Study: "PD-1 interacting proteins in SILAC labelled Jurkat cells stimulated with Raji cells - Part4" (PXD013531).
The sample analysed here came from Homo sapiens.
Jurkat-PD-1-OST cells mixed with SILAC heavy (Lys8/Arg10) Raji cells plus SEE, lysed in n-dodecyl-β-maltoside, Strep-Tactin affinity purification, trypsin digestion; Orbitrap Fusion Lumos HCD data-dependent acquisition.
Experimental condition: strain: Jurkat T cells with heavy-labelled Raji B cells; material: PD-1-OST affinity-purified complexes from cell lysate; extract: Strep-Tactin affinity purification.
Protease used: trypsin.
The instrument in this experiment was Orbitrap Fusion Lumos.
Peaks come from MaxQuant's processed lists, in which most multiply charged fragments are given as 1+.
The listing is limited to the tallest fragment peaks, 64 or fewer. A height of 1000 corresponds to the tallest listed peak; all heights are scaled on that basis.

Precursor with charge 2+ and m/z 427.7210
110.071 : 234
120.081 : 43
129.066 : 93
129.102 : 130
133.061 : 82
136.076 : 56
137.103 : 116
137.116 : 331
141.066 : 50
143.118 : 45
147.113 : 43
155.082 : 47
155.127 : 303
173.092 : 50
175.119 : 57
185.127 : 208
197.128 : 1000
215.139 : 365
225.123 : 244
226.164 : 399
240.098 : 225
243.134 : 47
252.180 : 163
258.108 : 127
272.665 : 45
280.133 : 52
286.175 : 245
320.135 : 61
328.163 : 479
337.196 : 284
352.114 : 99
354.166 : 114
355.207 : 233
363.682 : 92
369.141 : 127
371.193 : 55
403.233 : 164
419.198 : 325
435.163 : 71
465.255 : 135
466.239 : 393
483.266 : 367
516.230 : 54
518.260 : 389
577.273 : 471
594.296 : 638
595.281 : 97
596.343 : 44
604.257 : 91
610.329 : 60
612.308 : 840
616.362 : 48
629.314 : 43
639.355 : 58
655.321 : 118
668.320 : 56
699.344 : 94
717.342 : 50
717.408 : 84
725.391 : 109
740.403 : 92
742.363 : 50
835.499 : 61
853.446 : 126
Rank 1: ELEQEAK(+8.01) (very high, 99%)
Modified residues: a heavy SILAC label on K7
Chemical formula: C29[13C]6H59N7[15N]2O15
Bond coverage: 6 of 6
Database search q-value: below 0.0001
Measured neutral mass: 853.427 Da
Order not shown by the fragments: none
Identified fragments:
110.071 : 234 = unknown
120.081 : 43 = unknown
129.066 : 93 = unknown
129.102 : 130 = unknown
133.061 : 82 = unknown
136.076 : 56 = unknown
137.103 : 116 = unknown
137.116 : 331 = y1-H2O
141.066 : 50 = unknown
143.118 : 45 = unknown
147.113 : 43 = unknown
155.082 : 47 = unknown
155.127 : 303 = y1
173.092 : 50 = unknown
175.119 : 57 = unknown
185.127 : 208 = unknown
197.128 : 1000 = unknown
215.139 : 365 = a2
225.123 : 244 = b2-H2O
226.164 : 399 = y2
240.098 : 225 = unknown
243.134 : 47 = b2
252.180 : 163 = unknown
258.108 : 127 = unknown
272.665 : 45 = unknown
280.133 : 52 = unknown
286.175 : 245 = unknown
320.135 : 61 = unknown
328.163 : 479 = unknown
337.196 : 284 = y3-H2O
352.114 : 99 = unknown
354.166 : 114 = b3-H2O
355.207 : 233 = y3
363.682 : 92 = unknown
369.141 : 127 = unknown
371.193 : 55 = int. LEQ
403.233 : 164 = unknown
419.198 : 325 = unknown
435.163 : 71 = unknown
465.255 : 135 = y4-H2O
466.239 : 393 = y4-NH3
483.266 : 367 = y4
516.230 : 54 = unknown
518.260 : 389 = unknown
577.273 : 471 = unknown
594.296 : 638 = y5-H2O
595.281 : 97 = y5-NH3
596.343 : 44 = unknown
604.257 : 91 = unknown
610.329 : 60 = unknown
612.308 : 840 = y5
616.362 : 48 = unknown
629.314 : 43 = unknown
639.355 : 58 = unknown
655.321 : 118 = unknown
668.320 : 56 = unknown
699.344 : 94 = unknown
717.342 : 50 = unknown
717.408 : 84 = unknown
725.391 : 109 = y6
740.403 : 92 = unknown
742.363 : 50 = unknown
835.499 : 61 = unknown
853.446 : 126 = unknown